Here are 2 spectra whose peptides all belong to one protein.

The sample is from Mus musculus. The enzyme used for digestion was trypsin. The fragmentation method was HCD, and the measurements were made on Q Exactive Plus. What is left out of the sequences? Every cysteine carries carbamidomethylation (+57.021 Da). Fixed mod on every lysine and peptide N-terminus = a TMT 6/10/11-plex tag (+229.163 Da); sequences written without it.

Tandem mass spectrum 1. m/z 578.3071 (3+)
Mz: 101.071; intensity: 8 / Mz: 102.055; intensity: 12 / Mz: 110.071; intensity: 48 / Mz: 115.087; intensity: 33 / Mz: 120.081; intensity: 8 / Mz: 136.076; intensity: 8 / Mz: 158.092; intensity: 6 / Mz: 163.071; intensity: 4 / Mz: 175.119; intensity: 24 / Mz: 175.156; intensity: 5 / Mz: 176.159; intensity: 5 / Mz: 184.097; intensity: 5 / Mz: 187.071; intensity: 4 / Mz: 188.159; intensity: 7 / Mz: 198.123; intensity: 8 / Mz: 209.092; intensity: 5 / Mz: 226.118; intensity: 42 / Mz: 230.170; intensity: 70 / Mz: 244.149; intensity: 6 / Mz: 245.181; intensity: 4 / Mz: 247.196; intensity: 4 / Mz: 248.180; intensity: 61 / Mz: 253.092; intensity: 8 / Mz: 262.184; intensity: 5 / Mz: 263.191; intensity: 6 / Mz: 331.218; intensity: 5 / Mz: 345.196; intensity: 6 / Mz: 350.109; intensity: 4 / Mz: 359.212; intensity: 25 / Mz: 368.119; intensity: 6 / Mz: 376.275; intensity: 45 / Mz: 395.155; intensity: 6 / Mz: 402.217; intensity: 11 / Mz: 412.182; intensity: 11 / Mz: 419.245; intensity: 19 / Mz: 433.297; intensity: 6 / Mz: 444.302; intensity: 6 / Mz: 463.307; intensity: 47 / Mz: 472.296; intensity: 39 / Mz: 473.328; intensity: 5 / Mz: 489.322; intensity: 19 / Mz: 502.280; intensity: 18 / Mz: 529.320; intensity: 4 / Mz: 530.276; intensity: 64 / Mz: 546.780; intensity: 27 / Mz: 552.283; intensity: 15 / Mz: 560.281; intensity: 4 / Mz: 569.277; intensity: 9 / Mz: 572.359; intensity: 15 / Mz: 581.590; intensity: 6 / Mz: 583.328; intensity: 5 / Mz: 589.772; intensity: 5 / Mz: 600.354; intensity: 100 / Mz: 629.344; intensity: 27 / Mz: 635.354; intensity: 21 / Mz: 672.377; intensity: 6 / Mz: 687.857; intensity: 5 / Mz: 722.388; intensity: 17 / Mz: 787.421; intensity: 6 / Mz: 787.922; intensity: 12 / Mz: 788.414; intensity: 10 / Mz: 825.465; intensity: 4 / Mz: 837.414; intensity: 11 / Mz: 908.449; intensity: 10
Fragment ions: 376.275 [y1+], 463.307 [y2+], 635.354 [y4+], 722.388 [y5+], 837.414 [y6+], 908.449 [y7+], 687.857 [y11++], 359.212 [b1+], 472.296 [b2+], 600.354 [b3+], 825.465 [b5+], 583.328 [b3-NH3+], 331.218 [a1+], 444.302 [a2+], 572.359 [a3+], 412.182 [int PQAD], 101.071 [Imm-Q], 102.055 [Imm-E], 230.170 [cleaved tag]
Sequence: ELQPQADSGDSK
Confidence: 0.99

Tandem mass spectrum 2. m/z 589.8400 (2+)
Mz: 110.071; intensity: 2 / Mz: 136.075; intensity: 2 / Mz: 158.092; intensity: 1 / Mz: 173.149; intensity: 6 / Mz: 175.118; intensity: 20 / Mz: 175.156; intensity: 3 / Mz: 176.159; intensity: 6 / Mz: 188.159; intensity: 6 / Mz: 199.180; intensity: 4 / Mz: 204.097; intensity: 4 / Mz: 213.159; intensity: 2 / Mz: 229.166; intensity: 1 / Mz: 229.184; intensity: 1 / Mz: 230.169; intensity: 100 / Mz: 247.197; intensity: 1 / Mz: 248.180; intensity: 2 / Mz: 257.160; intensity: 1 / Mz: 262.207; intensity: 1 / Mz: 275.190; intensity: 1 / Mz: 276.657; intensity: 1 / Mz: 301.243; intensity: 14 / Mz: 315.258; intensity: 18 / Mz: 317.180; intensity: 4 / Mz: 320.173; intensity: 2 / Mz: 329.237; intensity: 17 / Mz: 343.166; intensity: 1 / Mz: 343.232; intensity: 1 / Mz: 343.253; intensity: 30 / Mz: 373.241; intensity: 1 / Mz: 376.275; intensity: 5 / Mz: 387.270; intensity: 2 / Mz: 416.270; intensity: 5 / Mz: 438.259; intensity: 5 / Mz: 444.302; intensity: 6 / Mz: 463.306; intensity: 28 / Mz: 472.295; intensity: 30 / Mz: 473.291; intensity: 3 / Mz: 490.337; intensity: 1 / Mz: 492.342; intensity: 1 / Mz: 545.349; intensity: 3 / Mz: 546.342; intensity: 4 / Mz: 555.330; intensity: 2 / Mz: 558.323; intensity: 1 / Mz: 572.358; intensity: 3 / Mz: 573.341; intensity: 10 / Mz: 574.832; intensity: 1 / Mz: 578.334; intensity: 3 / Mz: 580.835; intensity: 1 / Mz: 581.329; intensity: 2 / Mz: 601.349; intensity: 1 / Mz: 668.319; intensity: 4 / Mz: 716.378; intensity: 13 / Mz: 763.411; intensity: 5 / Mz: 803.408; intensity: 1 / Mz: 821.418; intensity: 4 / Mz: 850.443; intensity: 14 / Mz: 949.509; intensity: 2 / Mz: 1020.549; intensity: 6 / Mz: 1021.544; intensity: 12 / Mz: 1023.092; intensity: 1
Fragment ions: 376.275 [y1+], 463.306 [y2+], 578.334 [y3+], 763.411 [y5+], 850.443 [y6+], 329.237 [b1+], 416.270 [b2+], 473.291 [b3+], 601.349 [b4+], 716.378 [b5+], 803.408 [b6+], 301.243 [a1+], 580.835 [precursor-H2O++], 581.329 [precursor-NH3++], 230.169 [cleaved tag]
Sequence: VSGQDSK
Confidence: 0.99

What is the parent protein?
Nuclear receptor coactivator 3 (Ncoa3, O09000).

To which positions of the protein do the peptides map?
VSGQDSK (555-561), ELQPQADSGDSK (746-757).

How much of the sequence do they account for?
1% (19 of 1398 residues).